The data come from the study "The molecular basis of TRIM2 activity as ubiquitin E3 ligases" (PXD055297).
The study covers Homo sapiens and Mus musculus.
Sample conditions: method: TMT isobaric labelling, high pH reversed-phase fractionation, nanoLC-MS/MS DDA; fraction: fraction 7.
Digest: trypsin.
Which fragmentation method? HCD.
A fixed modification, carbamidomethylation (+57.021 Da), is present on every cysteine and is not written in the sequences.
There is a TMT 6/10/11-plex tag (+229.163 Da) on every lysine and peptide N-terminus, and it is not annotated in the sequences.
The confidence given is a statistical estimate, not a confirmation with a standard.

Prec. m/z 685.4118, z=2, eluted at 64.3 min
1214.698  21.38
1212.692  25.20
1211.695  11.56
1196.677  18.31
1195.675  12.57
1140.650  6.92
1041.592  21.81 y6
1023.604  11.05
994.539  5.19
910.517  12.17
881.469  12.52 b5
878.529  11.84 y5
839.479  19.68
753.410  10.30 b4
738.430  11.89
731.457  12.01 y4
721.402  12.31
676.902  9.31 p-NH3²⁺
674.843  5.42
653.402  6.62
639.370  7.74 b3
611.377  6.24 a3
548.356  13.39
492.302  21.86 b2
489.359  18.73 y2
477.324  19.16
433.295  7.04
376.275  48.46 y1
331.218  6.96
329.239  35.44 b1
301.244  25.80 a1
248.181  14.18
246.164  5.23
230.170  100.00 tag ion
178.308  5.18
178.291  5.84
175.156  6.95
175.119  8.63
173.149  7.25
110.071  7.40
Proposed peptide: VYFNQLK, high
Formula: C60[13C]8H106N12[15N]2O15
Calculated mass: 1368.8171 Da
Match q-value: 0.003
Source protein: Semaphorin-4C (Sema4c, Q64151)
Location: 292-298
Neutral mass: 1368.809 Da
Residues the ladder does not order: none